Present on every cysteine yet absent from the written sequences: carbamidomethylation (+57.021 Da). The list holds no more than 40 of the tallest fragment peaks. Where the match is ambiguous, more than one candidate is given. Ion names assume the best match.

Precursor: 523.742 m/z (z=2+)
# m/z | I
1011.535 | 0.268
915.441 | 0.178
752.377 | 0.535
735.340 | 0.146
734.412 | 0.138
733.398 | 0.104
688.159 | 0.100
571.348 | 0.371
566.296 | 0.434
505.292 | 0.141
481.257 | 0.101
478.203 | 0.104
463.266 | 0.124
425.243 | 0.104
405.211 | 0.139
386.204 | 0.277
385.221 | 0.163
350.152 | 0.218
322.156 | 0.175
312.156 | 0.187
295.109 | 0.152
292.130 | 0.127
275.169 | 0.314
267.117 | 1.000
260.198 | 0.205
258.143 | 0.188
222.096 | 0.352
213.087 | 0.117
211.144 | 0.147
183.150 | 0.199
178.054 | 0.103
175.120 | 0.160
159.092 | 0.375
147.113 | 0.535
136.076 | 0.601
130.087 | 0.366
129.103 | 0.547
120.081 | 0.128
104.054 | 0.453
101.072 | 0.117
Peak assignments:
y1: 147.113
y2: 275.169
y4: 566.296
y5: 752.377
y6: 915.441
b2: 295.109
y1-H2O: 129.103
y1-NH3: 130.087
y2-NH3: 258.143
y3-H2O: 385.221
y3-NH3: 386.204
a2: 267.117
int. YQ: 292.130
int. YW-CO: 322.156
int. YW: 350.152
imm(Q): 101.072
imm(M): 104.054
imm(Y): 136.076
imm(W): 159.092
Candidates:
  MYWYQQK (secure)
Molecular formula: C50H67N11O12S; Explained intensity: 66%; Bond coverage: 5 of 6; Specificity: one end was not made by the enzyme; Residues the ladder does not order: Y4-Q5

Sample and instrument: Source organism: Mus musculus. Peptides were produced with trypsin as the protease. Fragment m/z values are singly charged equivalents where a charge could be assigned, and as recorded otherwise.